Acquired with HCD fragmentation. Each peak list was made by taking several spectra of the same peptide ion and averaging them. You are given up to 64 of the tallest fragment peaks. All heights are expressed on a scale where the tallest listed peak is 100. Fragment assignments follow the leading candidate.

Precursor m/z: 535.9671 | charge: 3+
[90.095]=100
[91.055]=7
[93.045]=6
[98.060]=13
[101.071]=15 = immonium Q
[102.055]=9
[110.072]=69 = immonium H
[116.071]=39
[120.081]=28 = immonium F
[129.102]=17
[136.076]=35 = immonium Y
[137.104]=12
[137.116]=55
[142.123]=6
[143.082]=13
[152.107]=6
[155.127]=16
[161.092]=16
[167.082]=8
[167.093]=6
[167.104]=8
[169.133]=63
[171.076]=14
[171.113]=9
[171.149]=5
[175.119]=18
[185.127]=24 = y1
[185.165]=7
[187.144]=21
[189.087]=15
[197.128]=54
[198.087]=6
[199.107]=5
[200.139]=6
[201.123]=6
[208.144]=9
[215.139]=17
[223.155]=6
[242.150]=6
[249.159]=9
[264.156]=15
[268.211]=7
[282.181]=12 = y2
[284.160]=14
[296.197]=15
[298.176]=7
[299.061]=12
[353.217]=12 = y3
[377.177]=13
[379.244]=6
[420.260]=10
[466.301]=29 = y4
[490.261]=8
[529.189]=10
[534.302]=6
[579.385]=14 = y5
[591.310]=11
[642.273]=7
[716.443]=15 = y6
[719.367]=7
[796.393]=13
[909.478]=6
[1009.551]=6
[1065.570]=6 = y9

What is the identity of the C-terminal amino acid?
Arginine, symbol R.

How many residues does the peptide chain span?
Residue count: 13.

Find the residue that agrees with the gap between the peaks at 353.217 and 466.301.
Observed 113.084, residue mass 113.084, matched to leucine or isoleucine (L/I).

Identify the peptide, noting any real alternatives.
K(+8.01)YIQFSDHIIAPR(+10.01)
How sure: very high, 99%

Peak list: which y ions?
y1, y2, y3, y4, y5, y6 and y9.